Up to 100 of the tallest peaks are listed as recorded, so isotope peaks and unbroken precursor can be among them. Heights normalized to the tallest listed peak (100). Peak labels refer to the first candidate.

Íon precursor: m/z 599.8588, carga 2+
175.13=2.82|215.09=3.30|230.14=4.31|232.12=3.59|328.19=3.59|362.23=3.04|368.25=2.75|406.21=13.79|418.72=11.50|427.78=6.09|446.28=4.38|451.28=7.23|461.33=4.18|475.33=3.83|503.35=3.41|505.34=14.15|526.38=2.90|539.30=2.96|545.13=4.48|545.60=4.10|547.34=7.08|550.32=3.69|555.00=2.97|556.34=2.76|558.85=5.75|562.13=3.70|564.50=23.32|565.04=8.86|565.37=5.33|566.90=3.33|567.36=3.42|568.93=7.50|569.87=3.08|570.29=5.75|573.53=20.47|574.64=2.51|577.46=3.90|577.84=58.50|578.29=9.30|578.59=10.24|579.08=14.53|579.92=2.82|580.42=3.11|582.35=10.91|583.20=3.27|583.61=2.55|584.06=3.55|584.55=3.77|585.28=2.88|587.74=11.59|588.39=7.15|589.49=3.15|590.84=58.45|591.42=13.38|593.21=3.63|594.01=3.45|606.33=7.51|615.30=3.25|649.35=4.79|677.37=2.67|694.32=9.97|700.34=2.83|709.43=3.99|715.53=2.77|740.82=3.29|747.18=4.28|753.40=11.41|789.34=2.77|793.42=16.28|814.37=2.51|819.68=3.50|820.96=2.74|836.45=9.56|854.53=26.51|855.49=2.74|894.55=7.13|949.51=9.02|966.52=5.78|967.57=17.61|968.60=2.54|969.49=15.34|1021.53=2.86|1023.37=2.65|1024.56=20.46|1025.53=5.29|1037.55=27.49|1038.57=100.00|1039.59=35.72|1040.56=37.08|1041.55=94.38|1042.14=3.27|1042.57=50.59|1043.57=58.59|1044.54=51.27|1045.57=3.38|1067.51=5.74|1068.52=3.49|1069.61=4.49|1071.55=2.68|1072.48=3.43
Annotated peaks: 175.13: y1 +R, 232.12: y2 +G, 446.28: y4 +TI, 593.21: y5 +F, 694.32: y6 +T, 793.42: y7 +V, 406.21: b1 +(+304.21)-T, 505.34: b2 +V, 606.33: b3 +T, 753.40: b4 +F, 854.53: b5 +T, 967.57: b6 +I, 1024.56: b7 +G, 328.19: y3-17, 677.37: y6-17, 588.39: b3-18, 836.45: b5-18, 949.51: b6-18, 578.29: a3, 590.84: precursor-18^2, 589.49: b3-18 isotope, 855.49: b5 isotope, 968.60: b6 isotope, 1025.53: b7 isotope
Putative IDs: {"(+304.21)-TVTFTIGR": 0.99}
PTMs: a TMTpro tag on the N-terminus; Molecular formula: C48[13C]7H92N12[15N]2O15; Cleavages seen: 7 of 7; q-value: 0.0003; Stretches of unproven order: none

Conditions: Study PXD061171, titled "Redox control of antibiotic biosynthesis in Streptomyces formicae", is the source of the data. The sample comes from Streptomyces formicae. Experimental condition: material: whole-cell biomass; medium: SFM agar; time: 5 days growth. Digestion of the proteins employed trypsin. How were the spectra acquired? On Orbitrap Eclipse, using CID. Low-resolution MS/MS; allow 0.5 m/z on fragment masses.